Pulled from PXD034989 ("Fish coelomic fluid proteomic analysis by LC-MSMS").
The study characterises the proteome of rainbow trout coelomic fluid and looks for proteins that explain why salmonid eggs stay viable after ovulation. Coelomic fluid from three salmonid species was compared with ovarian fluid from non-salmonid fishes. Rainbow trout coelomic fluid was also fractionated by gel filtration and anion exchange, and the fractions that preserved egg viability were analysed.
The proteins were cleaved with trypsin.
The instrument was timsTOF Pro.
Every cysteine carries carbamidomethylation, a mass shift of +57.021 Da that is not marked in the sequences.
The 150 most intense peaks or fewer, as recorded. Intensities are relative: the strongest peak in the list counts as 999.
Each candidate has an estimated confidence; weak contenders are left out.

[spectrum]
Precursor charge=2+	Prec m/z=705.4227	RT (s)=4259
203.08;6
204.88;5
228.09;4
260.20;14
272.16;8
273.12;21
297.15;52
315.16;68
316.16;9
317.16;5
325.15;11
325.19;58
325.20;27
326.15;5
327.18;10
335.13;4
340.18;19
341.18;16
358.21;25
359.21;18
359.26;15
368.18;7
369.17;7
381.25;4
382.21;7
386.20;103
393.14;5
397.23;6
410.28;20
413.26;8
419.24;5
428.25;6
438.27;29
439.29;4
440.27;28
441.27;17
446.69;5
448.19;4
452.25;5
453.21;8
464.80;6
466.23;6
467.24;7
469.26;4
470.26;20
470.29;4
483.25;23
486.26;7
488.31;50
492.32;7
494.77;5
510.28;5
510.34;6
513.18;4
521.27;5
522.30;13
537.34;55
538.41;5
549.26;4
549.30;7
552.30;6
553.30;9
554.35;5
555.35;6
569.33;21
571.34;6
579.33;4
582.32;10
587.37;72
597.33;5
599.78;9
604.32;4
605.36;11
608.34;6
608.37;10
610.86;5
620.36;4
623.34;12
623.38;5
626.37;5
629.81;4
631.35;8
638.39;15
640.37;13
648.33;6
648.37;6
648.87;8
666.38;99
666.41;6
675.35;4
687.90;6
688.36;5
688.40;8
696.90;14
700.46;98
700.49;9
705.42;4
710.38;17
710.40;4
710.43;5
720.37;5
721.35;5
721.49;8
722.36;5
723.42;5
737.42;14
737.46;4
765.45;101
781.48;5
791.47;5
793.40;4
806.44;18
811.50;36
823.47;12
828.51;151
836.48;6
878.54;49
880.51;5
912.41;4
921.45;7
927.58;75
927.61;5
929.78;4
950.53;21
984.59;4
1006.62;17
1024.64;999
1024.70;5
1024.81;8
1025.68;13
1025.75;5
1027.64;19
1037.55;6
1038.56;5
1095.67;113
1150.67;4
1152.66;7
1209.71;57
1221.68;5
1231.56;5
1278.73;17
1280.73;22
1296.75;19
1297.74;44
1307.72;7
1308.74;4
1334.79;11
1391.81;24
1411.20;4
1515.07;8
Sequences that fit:
- ISNAPVQIVEVLK - 99%
PTMs: none
Molecular formula: C64H112N16O19
Calculated mass: 1408.8290 Da
Residues whose order the peaks leave open: L12-K13
Marked peaks: 260.20: y2 +LK, 359.26: y3 +V, 488.31: y4 +E, 587.37: y5 +V, 700.46: y6 +I, 828.51: y7 +Q, 927.58: y8 +V, 1024.64: y9 +P, 1095.67: y10 +A, 1209.71: y11 +N, 605.36: y11++, 1296.75: y12 +S, 648.87: y12++, 315.16: b3 +ISN, 386.20: b4 +A, 483.25: b5 +P, 582.32: b6 +V, 710.38: b7 +Q, 823.47: b8 +I, 470.29: y4-H2O, 811.50: y7-NH3, 1006.62: y9-H2O, 1278.73: y12-H2O, 640.37: y12-NH3++, 297.15: b3-H2O, 368.18: b4-H2O, 369.17: b4-NH3, 466.23: b5-NH3, 806.44: b8-NH3, 358.21: a4, 696.90: precursor-NH3++, 705.42: precursor++, 273.12: SNA internal, 325.19: PVQ internal, 382.21: NAPV internal, 438.27: PVQI internal, 470.26: QIVE internal, 537.34: PVQIV internal, 666.38: PVQIVE internal